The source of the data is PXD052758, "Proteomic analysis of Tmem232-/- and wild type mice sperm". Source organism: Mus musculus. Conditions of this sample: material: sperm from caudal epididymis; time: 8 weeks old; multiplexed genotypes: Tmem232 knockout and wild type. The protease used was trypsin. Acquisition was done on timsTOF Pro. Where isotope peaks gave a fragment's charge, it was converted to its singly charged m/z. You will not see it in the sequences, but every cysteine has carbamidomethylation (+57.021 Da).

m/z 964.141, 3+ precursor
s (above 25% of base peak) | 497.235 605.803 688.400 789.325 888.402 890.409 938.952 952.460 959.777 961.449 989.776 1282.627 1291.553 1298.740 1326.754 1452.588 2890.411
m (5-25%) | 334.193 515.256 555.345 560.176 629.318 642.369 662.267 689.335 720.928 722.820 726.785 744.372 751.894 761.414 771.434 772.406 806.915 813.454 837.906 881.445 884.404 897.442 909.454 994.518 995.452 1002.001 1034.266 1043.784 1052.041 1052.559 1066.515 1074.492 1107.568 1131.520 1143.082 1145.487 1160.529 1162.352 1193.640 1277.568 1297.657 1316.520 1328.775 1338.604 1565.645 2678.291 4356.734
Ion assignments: 515.256 [y5]; 789.325 [y7 +CN]; 888.402 [y8 +V]; 1074.492 [y10 +SV]; 1131.520 [y11 +G]; 1291.553 [y12 +C]; 2678.291 [y23]; 555.345 [b5]; 1326.754 [b11]; 952.460 [b16 2+]; 1002.001 [b17 2+ +V]; 1298.740 [a11]; 2890.411 [precursor]
Possible sequences:
1) VLKDVKSFYFVLCCGSVVCNEGGPR, good
Calculated monoisotopic mass: 2889.3976 Da
Explained intensity: 34%
Cleavages seen: 10 of 24
From protein: Glycosylphosphatidylinositol anchored molecule like (Gml, E9PX31)
Position in protein: 110-134
Stretches of unproven order: V1-L2, K3-V5, K6-V11, L12-C13, C19-N20, E21-R25